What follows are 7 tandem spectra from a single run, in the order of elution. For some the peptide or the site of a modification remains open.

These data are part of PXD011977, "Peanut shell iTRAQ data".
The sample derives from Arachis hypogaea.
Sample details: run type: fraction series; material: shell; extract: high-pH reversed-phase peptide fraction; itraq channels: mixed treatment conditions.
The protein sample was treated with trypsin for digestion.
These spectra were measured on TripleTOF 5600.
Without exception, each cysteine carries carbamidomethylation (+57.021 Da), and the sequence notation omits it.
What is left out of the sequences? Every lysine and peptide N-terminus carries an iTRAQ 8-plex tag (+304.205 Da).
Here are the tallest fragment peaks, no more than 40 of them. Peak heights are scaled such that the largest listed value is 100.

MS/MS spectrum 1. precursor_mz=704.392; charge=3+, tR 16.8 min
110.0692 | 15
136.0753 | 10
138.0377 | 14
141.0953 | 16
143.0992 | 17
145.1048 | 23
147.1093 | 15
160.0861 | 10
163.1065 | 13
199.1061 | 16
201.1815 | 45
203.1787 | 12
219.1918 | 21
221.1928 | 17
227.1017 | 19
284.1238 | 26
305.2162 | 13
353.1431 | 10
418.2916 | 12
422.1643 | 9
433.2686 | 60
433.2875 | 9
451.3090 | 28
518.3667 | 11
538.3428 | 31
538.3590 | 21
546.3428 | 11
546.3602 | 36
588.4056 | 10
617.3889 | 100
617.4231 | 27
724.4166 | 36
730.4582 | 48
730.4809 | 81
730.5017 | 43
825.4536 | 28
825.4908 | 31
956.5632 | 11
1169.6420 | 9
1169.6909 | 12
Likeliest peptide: QLALPEGSSVTGESK (prob. 0.99)
Modifications: only the fixed ones
Elemental formula: C77[13C]14H155N23[15N]2O31
Share of listed intensity explained: 50%
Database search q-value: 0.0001
Peaks accounted for: internal-PE-CO (199.1061) | internal-PE (227.1017) | internal-PEG (284.1238) | b1 (433.2686) | y1 (451.3090) | a2 (518.3667) | y2 (538.3428) | b2 (546.3602) | b3 (617.3889) | y4 (724.4166) | b4 (730.4809) | y5 (825.4536) | b6 (956.5632) | b9-H2O (1169.6420)

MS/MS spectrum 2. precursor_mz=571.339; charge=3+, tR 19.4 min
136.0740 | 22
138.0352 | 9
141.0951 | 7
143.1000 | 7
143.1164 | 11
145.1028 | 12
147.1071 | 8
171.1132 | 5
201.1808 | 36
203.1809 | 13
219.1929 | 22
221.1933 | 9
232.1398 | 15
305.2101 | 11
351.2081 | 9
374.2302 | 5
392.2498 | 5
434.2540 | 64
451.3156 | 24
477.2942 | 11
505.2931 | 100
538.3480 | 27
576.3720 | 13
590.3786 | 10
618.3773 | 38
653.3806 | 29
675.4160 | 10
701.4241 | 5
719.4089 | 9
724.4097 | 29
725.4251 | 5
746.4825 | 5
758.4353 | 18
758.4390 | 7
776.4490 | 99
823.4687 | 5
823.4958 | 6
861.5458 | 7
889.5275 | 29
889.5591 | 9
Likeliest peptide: EAITGIVADSK (prob. 0.99)
Modifications: only the fixed ones
Elemental formula: C61[13C]14H130N18[15N]2O24
Share of listed intensity explained: 67%
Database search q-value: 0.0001
Peaks accounted for: internal-GI-CO (143.1164) | internal-GI (171.1132) | intact tag (305.2101) | b1 (434.2540) | y1 (451.3156) | a2 (477.2942) | b2 (505.2931) | y2 (538.3480) | a3 (590.3786) | b3 (618.3773) | y3 (653.3806) | b4-H2O (701.4241) | y4 (724.4097) | b5-H2O (758.4353) | b5 (776.4490) | y5 (823.4958) | b6 (889.5275)

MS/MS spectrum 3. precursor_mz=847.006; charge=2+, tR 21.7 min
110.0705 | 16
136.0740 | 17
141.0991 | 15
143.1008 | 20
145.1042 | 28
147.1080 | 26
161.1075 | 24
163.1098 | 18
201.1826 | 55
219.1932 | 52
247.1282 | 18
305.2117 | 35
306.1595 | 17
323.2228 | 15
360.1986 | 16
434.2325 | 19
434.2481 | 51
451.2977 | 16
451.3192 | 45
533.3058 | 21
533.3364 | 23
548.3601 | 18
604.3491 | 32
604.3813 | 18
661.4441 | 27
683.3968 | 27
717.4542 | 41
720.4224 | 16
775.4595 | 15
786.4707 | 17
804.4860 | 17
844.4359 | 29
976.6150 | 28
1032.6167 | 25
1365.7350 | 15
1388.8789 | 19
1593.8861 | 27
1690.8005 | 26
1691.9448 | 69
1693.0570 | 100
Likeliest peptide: EVAISVEPLK (prob. 0.99)
Modifications: only the fixed ones
Elemental formula: C63[13C]14H133N17[15N]2O22
Share of listed intensity explained: 26%
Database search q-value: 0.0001
Peaks accounted for: intact tag (305.2117) | b1 (434.2481) | y1 (451.3192) | b3 (604.3491) | y3 (661.4441) | b4 (717.4542) | b5-H2O (786.4707) | b5 (804.4860) | y6 (976.6150)

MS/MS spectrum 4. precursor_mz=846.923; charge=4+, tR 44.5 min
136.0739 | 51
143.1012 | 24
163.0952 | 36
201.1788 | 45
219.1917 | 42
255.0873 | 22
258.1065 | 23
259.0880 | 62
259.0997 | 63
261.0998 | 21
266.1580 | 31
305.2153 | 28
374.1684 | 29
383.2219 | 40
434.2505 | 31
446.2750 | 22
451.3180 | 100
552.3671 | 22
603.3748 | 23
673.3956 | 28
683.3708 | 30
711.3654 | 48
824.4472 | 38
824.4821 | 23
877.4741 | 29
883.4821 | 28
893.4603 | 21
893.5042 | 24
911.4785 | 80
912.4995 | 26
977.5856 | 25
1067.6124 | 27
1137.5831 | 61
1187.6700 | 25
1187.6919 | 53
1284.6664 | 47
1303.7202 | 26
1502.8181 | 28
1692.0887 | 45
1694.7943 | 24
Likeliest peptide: ENYISPEFLEEQVEADPINQFHK (prob. 0.90)
Modifications: only the fixed ones
Elemental formula: C139[13C]14H230N36[15N]2O48
Share of listed intensity explained: 44%
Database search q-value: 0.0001
Peaks accounted for: imm Y (136.0739) | intact tag (305.2153) | b1 (434.2505) | y1 (451.3180) | a3 (683.3708) | b3 (711.3654) | b4 (824.4472) | a5 (883.4821) | b5-H2O (893.4603) | b5 (911.4785) | b7 (1137.5831) | y7 (1187.6919) | b8 (1284.6664) | y10 (1502.8181)

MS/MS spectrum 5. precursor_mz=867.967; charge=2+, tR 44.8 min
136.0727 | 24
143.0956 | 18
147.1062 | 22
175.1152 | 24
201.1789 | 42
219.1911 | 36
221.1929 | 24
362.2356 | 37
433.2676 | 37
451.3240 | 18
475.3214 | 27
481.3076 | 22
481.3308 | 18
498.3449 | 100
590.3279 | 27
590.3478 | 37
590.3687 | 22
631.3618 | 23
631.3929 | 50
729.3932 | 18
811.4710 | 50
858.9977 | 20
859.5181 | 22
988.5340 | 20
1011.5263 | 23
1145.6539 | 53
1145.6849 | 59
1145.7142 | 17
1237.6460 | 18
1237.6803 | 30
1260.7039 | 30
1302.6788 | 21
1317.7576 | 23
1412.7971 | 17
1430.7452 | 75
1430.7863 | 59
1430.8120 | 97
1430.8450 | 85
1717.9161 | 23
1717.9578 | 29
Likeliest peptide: QSNILEDLETLR (prob. 0.60)
Peaks accounted for: b1 (433.2676) | y8 (988.5340) | y11 (1302.6788) | b10-NH3 (1430.7452)

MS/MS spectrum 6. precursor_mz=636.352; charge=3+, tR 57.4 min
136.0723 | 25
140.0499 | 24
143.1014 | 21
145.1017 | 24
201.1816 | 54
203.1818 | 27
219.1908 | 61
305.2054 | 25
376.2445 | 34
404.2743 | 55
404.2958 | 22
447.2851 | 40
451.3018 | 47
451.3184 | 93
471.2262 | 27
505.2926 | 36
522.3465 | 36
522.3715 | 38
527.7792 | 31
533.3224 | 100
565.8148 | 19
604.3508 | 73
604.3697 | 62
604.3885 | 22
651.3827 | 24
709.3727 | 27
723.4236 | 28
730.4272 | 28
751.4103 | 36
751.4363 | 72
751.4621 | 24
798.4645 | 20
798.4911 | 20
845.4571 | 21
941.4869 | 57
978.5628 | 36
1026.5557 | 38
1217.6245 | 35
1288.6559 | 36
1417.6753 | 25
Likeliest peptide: VEAFLNMFEAK (prob. 0.99)
Modifications: only the fixed ones
Elemental formula: C74[13C]14H139N19[15N]2O23S
Share of listed intensity explained: 31%
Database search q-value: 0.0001
Peaks accounted for: b1 (404.2743) | y1 (451.3184) | y2 (522.3465) | b2 (533.3224) | b3 (604.3697) | b4 (751.4363) | y4 (798.4645) | b6 (978.5628)

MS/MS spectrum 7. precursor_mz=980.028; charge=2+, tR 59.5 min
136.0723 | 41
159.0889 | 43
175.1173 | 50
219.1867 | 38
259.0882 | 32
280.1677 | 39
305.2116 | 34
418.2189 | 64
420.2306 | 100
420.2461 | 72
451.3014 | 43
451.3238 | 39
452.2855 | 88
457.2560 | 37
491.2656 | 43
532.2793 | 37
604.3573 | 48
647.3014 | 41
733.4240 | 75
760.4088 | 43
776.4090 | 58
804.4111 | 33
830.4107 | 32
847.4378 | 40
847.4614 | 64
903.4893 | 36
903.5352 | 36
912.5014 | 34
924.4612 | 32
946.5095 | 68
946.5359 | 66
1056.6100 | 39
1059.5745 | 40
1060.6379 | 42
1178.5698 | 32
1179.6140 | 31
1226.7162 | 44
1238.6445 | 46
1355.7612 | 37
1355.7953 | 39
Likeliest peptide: DAIEAVLLMIENPAR (prob. 0.90)
Modifications: only the fixed ones
Elemental formula: C79[13C]7H147N22[15N]O26S
Share of listed intensity explained: 27%
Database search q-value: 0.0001
Peaks accounted for: y1 (175.1173) | b1 (420.2461) | y4 (457.2560) | b3 (604.3573) | b4 (733.4240) | y7 (830.4107) | b6 (903.5352) | y9 (1056.6100) | y11 (1226.7162) | y12 (1355.7612) | b10-H2O (1355.7953)